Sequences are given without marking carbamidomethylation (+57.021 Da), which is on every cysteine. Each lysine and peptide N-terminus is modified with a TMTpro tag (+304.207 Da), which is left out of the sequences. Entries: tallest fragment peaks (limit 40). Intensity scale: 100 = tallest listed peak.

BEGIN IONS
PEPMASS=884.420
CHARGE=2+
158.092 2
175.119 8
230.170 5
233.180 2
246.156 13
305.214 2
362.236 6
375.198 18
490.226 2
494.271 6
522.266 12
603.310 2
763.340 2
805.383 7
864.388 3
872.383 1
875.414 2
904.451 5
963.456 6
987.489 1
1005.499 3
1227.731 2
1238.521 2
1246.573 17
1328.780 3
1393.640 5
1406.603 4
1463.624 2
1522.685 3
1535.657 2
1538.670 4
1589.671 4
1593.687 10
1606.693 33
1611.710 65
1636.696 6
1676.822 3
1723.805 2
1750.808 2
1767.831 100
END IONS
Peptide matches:
#1 GCPGEVTCLDEAR	0.99
Mods: only the fixed ones
Chemical formula: C65[13C]7H119N19[15N]2O26S2
Monoisotopic mass: 1766.8252 Da
Intensity explained: 61%
Protein's organism: Python bivittatus
Residues whose order the peaks leave open: P3-E5
Marked peaks: 158.09 (y1-NH3) | 175.12 (y1) | 246.16 (y2) | 305.21 (tag ion) | 362.24 (b1) | 375.20 (y3) | 490.23 (y4) | 494.27 (a2) | 522.27 (b2) | 603.31 (y5) | 763.34 (y6) | 805.38 (b5) | 864.39 (y7) | 875.41 (precursor-H2O++) | 904.45 (b6) | 963.46 (y8) | 987.49 (b7-H2O) | 1005.50 (b7) | 1246.57 (y11) | 1393.64 (b10) | 1406.60 (y12) | 1522.69 (b11) | 1767.83 (precursor)

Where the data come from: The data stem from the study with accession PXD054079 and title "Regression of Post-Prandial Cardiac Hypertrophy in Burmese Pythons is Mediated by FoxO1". The sample was prepared from Python bivittatus. Sample details: material: heart ventricle tissue; mixed: pooled feeding timepoints (TMT multiplex). Digested with trypsin. Acquisition was done on Q Exactive HF-X. The peak lists were processed by MaxQuant, which moves fragments of known charge to their 1+ m/z.